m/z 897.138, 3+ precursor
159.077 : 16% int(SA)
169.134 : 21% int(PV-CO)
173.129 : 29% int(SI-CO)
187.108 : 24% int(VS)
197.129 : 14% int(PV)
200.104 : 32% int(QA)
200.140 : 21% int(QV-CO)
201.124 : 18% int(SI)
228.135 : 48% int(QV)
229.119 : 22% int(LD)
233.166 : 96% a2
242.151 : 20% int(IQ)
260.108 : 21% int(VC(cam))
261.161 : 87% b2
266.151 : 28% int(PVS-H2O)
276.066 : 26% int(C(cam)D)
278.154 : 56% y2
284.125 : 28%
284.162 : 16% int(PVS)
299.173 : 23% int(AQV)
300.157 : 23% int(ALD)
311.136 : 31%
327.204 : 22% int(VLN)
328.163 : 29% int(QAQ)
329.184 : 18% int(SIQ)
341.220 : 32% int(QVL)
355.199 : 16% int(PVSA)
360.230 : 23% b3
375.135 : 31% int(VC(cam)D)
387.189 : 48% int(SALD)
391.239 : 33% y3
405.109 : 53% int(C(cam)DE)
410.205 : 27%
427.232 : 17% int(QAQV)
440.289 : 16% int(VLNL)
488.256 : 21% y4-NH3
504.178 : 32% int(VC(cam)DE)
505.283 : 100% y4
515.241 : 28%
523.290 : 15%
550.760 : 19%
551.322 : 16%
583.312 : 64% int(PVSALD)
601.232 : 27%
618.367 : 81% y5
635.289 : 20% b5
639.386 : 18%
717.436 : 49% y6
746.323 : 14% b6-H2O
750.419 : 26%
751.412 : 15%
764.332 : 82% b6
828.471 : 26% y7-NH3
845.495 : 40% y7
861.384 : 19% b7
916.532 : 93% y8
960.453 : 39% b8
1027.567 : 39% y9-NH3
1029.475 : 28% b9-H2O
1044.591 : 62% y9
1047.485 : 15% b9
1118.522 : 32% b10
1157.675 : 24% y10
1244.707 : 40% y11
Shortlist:
1) FIVC(cam)DEPVSALDVSIQAQVLNLMK - very strong
Modifications: carbamidomethylation on C4; Formula: C119H197N29O37S2; Monoisotopic mass: 2688.3867 Da; Intensity explained: 88%; Organism: Fusobacterium nucleatum; Measured neutral mass: 2688.392 Da; Order not fixed by the main ion series: F1-I2, C4-D5, L11-V13, M23-K24

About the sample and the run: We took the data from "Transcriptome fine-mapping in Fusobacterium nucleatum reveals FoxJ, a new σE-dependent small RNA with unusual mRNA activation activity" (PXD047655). Sample from Fusobacterium nucleatum subsp. nucleatum ATCC 23726. Recorded for this sample: strain: ATCC 23726; material: cells; genome: NZ_CP028109.1. Digestion was done with trypsin. Spectra were acquired by HCD fragmentation; the instrument was Orbitrap Fusion.